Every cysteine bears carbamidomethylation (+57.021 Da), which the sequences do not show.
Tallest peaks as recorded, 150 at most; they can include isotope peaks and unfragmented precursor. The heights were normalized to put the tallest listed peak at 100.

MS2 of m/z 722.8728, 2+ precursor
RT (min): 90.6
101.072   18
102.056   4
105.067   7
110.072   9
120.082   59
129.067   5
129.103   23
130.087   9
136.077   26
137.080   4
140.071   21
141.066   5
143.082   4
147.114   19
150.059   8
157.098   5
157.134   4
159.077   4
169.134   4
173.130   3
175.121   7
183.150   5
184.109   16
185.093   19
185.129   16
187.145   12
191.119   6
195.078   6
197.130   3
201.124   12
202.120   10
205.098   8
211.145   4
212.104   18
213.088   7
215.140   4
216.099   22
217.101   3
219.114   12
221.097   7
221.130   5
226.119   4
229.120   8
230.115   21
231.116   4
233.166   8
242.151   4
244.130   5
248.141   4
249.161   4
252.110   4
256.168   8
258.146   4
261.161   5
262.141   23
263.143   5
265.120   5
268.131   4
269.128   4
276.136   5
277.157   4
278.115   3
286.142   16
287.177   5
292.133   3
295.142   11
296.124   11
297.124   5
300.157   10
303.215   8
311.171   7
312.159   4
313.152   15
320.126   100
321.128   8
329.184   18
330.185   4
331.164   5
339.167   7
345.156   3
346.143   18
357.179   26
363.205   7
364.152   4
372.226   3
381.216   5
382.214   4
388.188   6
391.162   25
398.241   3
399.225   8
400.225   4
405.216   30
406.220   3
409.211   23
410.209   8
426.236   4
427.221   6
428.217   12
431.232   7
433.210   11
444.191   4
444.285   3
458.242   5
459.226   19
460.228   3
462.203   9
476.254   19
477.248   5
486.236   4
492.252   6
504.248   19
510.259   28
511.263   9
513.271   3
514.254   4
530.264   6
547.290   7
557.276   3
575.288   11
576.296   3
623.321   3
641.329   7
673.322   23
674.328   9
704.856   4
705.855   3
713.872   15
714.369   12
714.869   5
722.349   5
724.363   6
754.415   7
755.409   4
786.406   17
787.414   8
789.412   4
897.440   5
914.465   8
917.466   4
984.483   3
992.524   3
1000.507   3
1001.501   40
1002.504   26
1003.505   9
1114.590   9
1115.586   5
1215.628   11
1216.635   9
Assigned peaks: a1 (101.072); Imm-F (120.082); y1-H2O (129.103); y1-NH3 (130.087); Imm-Y (136.077); Imm-Y M+1 (137.080); y1 (147.114); a2 (202.120); b2-H2O (212.104); b2-NH3 (213.088); b2 (230.115); b2 M+1 (231.116); y2-H2O (244.130); y2 (262.141); y2 M+1 (263.143); int ISQ-H2O (311.171); b3-H2O (313.152); int ISQ (329.184); int ISQ M+1 (330.185); b3 (331.164); int TFD-H2O (346.143); int TFD (364.152); int QLY (405.216); int QLY M+1 (406.220); y3 (409.211); b4-H2O (426.236); b4-NH3 (427.221); y4-H2O (492.252); y4 (510.259); y4 M+1 (511.263); b5-H2O (513.271); b5-NH3 (514.254); b6-H2O (641.329); y5 (673.322); y5 M+1 (674.328); p-H2O++ (713.872); p-H2O++ M+1 (714.369); p-H2O++ M+2 (714.869); b7-H2O (754.415); y6 (786.406); y6 M+1 (787.414); y7-NH3 (897.440); y7 (914.465); y8-NH3 (984.483); y8 (1001.501); y8 M+1 (1002.504); y8 M+2 (1003.505); y9 (1114.590); y9 M+1 (1115.586); y10 (1215.628); y10 M+1 (1216.635)
Proposed sequence: QTTISQLYTFDK (confident)
Mods: none; Molecular formula: C65H101N15O22; Intensity explained: 45%; Bonds covered: 10 of 11; Protein match: Complex 1 LYR protein domain-containing protein (CAALFM_C405820WA, A0A1D8PMF5); Order not fixed by the main ion series: Q1-T2

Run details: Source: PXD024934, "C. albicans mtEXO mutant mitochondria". Sample source (organism): Candida albicans. Recorded for this sample: material: isolated mitochondria; extract: FASP trypsin digest. Protease for the digest: trypsin. The measurements used LTQ Orbitrap Elite as the mass spectrometer and HCD for fragmentation.